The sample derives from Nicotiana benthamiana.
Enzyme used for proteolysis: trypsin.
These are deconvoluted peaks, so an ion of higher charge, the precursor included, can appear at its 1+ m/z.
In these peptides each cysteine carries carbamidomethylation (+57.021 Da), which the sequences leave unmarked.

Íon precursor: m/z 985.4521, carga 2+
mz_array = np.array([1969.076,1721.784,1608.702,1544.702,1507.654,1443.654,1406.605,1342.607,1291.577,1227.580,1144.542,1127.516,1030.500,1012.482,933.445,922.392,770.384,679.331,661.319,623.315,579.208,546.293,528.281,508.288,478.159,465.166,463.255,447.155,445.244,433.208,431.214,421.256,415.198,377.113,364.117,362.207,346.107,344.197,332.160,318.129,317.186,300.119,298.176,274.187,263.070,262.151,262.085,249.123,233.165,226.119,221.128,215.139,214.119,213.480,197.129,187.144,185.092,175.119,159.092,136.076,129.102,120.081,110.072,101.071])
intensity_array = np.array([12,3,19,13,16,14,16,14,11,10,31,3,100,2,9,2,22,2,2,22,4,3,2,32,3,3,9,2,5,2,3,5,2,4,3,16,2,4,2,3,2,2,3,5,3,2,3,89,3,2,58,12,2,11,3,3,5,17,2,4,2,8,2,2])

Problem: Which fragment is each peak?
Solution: 175.119 [y(1)+]; 274.187 [y(2)+]; 421.256 [y(3)+]; 508.288 [y(4)+]; 623.315 [y(5)+]; 770.384 [y(6)+]; 933.445 [y(7)+]; 1030.500 [y(8)+]; 1144.542 [y(9)+]; 1291.577 [y(10)+]; 1406.605 [y(11)+]; 1507.654 [y(12)+]; 1608.702 [y(13)+]; 1721.784 [y(14)+]; 249.123 [b(2)+]; 362.207 [b(3)+]; 463.255 [b(4)+]; 679.331 [b(6)+]; 1012.482 [y(8)-H2O+]; 1127.516 [y(9)-NH3+]; 1227.580 [y(10)-CH4SO+]; 1342.607 [y(11)-CH4SO+]; 1443.654 [y(12)-CH4SO+]; 1544.702 [y(13)-CH4SO+]; 344.197 [b(3)-H2O+]; 445.244 [b(4)-H2O+]; 546.293 [b(5)-H2O+]; 661.319 [b(6)-H2O+]; 922.392 [b(8)-H2O+]; 221.128 [a(2)+]; 187.144 [int IT-CO]; 197.129 [int IT-H2O]; 215.139 [int IT]; 262.085 [int M(+15.99)N]; 263.070 [int DM(+15.99)]; 300.119 [int TTD-H2O]; 318.129 [int TTD]; 346.107 [int TDM(+15.99)-H2O]; 364.117 [int TDM(+15.99)]; 377.113 [int DM(+15.99)N]; 431.214 [int ITTD]; 465.166 [int TTDM(+15.99)]; 478.159 [int TDM(+15.99)N]; 120.081 [immonium F]; 136.076 [immonium Y]

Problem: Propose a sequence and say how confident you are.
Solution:
- TFITTDM(+15.99)NPYFDSFVR | firm, 99%

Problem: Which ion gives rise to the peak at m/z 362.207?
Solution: At m/z 362.207 the ion is b(3)+, which denotes the first 3 residues (TFI), charge 1+.

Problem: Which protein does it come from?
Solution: Leucine--tRNA ligase, cytoplasmic-like isoform X1 (LOC107781204, A0AC58SXS5, Nicotiana tabacum), residues 210 to 225; the same sequence is also encoded elsewhere (other genes: 2).